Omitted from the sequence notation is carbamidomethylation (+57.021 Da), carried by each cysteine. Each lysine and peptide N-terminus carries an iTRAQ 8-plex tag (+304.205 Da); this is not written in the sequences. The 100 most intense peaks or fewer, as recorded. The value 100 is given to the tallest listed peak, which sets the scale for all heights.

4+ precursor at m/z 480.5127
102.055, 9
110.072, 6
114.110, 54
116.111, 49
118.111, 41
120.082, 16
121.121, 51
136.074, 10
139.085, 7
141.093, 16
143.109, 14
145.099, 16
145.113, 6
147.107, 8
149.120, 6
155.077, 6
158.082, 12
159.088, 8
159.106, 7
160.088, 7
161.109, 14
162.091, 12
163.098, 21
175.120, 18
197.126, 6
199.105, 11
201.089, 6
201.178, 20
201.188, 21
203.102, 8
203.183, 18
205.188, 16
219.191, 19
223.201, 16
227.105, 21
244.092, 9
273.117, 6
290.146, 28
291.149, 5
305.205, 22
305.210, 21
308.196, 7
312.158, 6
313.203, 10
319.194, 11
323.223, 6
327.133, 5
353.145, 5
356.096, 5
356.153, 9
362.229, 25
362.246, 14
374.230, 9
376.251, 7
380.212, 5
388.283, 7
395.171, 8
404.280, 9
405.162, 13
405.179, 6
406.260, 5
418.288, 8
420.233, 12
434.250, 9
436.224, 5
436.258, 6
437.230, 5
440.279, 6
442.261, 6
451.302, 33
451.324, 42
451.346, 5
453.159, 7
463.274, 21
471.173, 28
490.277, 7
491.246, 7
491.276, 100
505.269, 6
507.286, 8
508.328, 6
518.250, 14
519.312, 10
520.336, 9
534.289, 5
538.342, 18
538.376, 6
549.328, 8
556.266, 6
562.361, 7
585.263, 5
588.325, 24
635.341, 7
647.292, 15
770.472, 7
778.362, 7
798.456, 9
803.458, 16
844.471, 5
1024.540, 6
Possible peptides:
#1 GEPPLPEEDLSK (0.99)
Formula: C71[13C]14H139N19[15N]2O28 | Calculated monoisotopic mass: 1918.0509 Da | Explained intensity: 36% | Cleavages seen: 7 of 11 | Protein: Eukaryotic translation initiation factor 3 subunit H (EIF3H, A0ABI7XPR8) | Position in protein: 292-303 | Taxon: Felis catus | Neutral mass: 1918.022 Da
Labelled peaks:
| m/z | ion |
|---|---|
| 451.324 | y1 |
| 538.342 | y2 |
| 1024.540 | y6 |
| 362.229 | b1 |
| 491.276 | b2 |
| 588.325 | b3 |
| 798.456 | b5 |
| 520.336 | y2-18 |
| 463.274 | a2 |
| 308.196 | internal PPL |
| 534.289 | internal PPLPE |
| 102.055 | immonium E |
| 305.210 | cleaved tag |
| 114.110 | reporter |
| 116.111 | reporter |
| 118.111 | reporter |
| 121.121 | reporter |

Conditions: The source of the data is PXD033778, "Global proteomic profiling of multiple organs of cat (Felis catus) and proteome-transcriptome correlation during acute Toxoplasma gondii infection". The sample comes from Felis catus. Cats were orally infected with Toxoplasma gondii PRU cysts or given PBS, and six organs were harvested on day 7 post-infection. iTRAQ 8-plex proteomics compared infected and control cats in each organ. Conditions of this sample: time: 7 days post-infection. Protease: trypsin. Instrument of acquisition: TripleTOF 5600.